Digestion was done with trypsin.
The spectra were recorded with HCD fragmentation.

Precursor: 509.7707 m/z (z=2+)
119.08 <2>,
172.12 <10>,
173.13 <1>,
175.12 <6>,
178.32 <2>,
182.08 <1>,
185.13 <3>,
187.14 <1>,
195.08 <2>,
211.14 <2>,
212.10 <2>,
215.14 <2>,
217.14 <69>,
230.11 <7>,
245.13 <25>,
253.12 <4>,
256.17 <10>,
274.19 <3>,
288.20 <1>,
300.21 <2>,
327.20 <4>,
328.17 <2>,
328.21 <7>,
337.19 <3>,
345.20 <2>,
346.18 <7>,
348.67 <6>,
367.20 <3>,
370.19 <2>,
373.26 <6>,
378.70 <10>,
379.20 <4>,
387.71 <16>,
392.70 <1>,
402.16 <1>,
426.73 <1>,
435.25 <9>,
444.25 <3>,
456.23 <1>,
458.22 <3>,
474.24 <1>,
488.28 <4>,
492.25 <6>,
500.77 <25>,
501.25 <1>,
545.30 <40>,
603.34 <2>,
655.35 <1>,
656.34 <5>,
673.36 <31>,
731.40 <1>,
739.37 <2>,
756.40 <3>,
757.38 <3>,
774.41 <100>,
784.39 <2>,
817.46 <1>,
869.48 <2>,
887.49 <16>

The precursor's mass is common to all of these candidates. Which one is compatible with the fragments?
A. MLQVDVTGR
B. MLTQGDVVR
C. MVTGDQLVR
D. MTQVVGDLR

MLTQGDVVR, labeled B.

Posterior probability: 99%
Peak assignments: 774.41 y(7) | 217.14 a(2) | 545.30 y(5) | 673.36 y(6) | 245.13 b(2) | 500.77 p-H2O++ | 887.49 y(8) | 387.71 y(7)++ | 378.70 y(7)-H2O++ | 435.25 y(8)-H2O++ | 230.11 int. TQ | 346.18 b(3) | 175.12 y(1) | 373.26 y(3) | 656.34 y(6)-NH3 | 488.28 y(4) | 379.20 y(7)-NH3++ | 274.19 y(2) | 337.19 y(6)++ | 444.25 y(8)++ | 756.40 y(7)-H2O | 757.38 y(7)-NH3 | 869.48 y(8)-H2O | 215.14 int. LT | 212.10 int. TQ-H2O | 655.35 y(6)-H2O | 456.23 b(4)-H2O | 187.14 int. LT-CO | 402.16 int. TQGD | 474.24 b(4)